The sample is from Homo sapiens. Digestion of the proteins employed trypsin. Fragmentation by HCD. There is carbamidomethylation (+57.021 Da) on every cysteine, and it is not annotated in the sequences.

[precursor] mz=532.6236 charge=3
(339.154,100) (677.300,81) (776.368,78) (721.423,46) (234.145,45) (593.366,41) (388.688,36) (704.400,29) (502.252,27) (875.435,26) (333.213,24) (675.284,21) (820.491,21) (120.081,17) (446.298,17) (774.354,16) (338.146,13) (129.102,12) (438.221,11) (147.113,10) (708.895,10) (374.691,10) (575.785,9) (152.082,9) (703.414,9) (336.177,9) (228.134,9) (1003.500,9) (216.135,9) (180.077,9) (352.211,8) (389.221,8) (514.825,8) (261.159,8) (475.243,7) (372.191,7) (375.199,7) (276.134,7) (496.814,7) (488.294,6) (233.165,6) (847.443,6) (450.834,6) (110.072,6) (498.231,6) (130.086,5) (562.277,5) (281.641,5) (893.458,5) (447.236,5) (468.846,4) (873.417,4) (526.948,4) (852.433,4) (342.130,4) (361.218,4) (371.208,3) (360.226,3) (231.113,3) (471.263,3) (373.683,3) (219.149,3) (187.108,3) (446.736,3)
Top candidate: (+42.01)-HRPEDVVQFLVSK - 99%
Modifications: acetylation on the N-terminus
Molecular formula: C72H114N20O21
Mass error: +1.4 ppm
Share of listed intensity explained: 84%
Organism: Homo sapiens
Measured neutral mass: 1594.849 Da
Labelled peaks: 147.113 y(1), 234.145 y(2), 333.213 y(3), 446.298 y(4), 593.366 y(5), 721.423 y(6), 361.218 y(6)++, 820.491 y(7), 708.895 y(12)++, 180.077 b(1), 336.177 b(2), 562.277 b(4), 281.641 b(4)++, 677.300 b(5), 339.154 b(5)++, 776.368 b(6), 388.688 b(6)++, 875.435 b(7), 438.221 b(7)++, 1003.500 b(8), 502.252 b(8)++, 575.785 b(9)++, 129.102 y(1)-H2O, 130.086 y(1)-NH3, 216.135 y(2)-H2O, 703.414 y(6)-H2O, 704.400 y(6)-NH3, 352.211 y(6)-H2O++, 152.082 a(1), 847.443 a(7), 526.948 precursor-NH3+++, 187.108 internal VS, 228.134 internal VQ, 233.165 internal FL-CO, 261.159 internal FL, 276.134 internal QF, 342.130 internal PED, 360.226 internal FLV, 389.221 internal QFL, 498.231 internal RPED, 110.072 Imm-H, 120.081 Imm-F